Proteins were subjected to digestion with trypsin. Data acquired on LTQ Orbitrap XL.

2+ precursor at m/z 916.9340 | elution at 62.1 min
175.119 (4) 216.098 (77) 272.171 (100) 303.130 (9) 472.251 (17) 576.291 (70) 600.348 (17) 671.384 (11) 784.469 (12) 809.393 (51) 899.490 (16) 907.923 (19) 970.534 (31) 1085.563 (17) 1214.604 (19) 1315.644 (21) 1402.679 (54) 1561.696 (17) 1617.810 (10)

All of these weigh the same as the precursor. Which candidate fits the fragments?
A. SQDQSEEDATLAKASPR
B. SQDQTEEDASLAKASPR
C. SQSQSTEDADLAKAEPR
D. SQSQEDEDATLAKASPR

Best fit: C
Matched fragment ions of the b and y series: 5 for A, 5 for B, 16 for C and 7 for D.

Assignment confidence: secure
Peaks accounted for: 272.171 (y2) | 216.098 (b2) | 1402.679 (y13) | 809.393 (y15++) | 970.534 (y9) | 1315.644 (y12) | 1214.604 (y11) | 907.923 (parent-H2O++) | 600.348 (y5) | 1085.563 (y10) | 472.251 (y4) | 1561.696 (b15) | 899.490 (y8) | 784.469 (y7) | 671.384 (y6) | 303.130 (b3) | 175.119 (y1)